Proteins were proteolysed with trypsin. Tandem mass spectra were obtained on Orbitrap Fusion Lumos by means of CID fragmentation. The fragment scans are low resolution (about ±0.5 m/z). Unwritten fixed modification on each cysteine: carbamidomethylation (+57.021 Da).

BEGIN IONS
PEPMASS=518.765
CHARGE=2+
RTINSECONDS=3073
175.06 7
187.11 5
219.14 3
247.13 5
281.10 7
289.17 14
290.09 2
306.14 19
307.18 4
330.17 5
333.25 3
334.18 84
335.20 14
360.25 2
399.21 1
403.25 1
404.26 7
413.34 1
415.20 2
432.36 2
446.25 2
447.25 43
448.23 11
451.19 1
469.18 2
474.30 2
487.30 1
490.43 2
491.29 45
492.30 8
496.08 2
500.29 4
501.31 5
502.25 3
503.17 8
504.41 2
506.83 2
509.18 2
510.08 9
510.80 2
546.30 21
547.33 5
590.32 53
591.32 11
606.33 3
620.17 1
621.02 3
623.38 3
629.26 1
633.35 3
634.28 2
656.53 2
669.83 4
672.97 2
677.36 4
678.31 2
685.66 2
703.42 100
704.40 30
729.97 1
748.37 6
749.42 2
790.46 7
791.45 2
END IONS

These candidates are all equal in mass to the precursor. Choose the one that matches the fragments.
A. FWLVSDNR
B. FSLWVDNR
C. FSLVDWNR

Answer: A, FWLVSDNR.

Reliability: 0.99
What each peak is:
- 175.06: y1
- 289.17: y2
- 404.26: y3
- 491.29: y4
- 590.32: y5
- 703.42: y6
- 334.18: b2
- 447.25: b3
- 546.30: b4
- 633.35: b5
- 748.37: b6
- 474.30: y4-NH3
- 306.14: a2
- 510.08: parent-H2O 2+
- 448.23: b3 13C
- 492.30: y4 13C
- 547.33: b4 13C
- 591.32: y5 13C
- 634.28: b5 13C
- 704.40: y6 13C
- 749.42: b6 13C